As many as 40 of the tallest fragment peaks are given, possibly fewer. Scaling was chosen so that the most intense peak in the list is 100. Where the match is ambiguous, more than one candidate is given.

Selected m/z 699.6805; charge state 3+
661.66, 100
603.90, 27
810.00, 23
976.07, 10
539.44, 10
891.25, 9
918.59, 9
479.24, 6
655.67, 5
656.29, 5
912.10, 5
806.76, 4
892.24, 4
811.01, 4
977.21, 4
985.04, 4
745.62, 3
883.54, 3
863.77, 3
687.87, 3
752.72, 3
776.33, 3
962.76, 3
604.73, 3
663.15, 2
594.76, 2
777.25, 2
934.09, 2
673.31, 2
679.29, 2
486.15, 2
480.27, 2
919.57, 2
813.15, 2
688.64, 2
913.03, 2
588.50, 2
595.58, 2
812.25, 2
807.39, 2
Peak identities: y4 (479.24) | y6 (679.29) | y9++ (539.44) | y10++ (603.90) | y16+++ (661.66) | b4 (486.15) | b7 (891.25) | b13++ (810.00) | b14++ (883.54) | b15++ (912.10) | b16++ (976.07) | y4 isotope (480.27) | b7 isotope (892.24)
Best match: DVRDYLEERLEAEFGQK
Match confidence: 0.99
Chemical formula: C91H141N25O32
Theoretical neutral mass: 2096.0174 Da
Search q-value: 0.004
Protein match: Selenocysteine lyase (SCLY, Q96I15)
Protein positions: 325-341

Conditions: Organism of origin: Homo sapiens. Proteolytic enzyme: trypsin. Data acquired on LTQ Orbitrap Velos. Expect fragment mass errors of up to 0.5 m/z.